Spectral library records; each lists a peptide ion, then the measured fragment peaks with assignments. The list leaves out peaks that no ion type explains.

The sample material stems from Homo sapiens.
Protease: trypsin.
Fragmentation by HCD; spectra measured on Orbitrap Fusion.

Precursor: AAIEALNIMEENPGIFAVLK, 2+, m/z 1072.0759
120.081; 3257 [F immonium]
129.102; 2008 [y1-18]
243.134; 1833 [int. IE]
256.165; 2131 [b3]
260.197; 2017 [y2]
314.172; 3625 [int. AIE]
385.206; 3914 [b4]
430.302; 2148 [y4]
456.246; 6763 [b5]
486.270; 1788 [int. PGIFA]
569.331; 2737 [b6]
577.372; 4990 [y5]
585.336; 2258 [int. PGIFAV]
666.347; 2729 [b7-17]
683.369; 3757 [b7]
796.464; 3955 [b8]
844.530; 8223 [y8]
958.569; 2593 [y9]
1087.614; 3342 [y10]
1216.664; 3684 [y11]
1347.693; 10000 [y12]
1460.790; 2000 [y13]
1574.836; 2791 [y14]
Match confidence: 0.99

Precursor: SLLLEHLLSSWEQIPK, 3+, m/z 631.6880
129.103; 828 [y1-18]
147.113; 696 [y1]
159.092; 1188 [W immonium]
173.129; 10000 [a2]
199.181; 1593 [int. LL-28]
201.124; 2634 [b2]
226.155; 822 [y2-18]
227.177; 854 [int. LL]
244.166; 5254 [y2]
251.149; 587 [int. HL]
267.110; 787 [int. EH]
314.208; 706 [b3]
380.193; 1580 [int. LEH]
493.277; 1687 [int. LLEH]
614.353; 973 [y5]
669.364; 583 [y11^2]
693.393; 840 [b6]
800.431; 672 [y6]
806.479; 1558 [b7]
887.464; 613 [y7]
974.492; 1499 [y8]
1087.588; 1414 [y9]
1200.662; 814 [y10]
Match confidence: 0.99

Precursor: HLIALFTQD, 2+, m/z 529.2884
120.081; 8774 [F immonium]
134.045; 1228 [y1]
223.155; 2131 [a2]
230.113; 2581 [int. TQ]
244.092; 4143 [y2-18]
245.077; 4087 [y2-17]
251.150; 5747 [b2]
262.104; 916 [y2]
346.125; 1217 [y3-17]
346.223; 1399 [b3-18]
364.235; 2257 [b3]
389.733; 1077 [b7-18^2]
435.272; 6250 [b4]
520.359; 1279 [a5]
548.356; 10000 [b5]
695.423; 4023 [b6]
778.466; 1431 [b7-18]
Match confidence: 0.99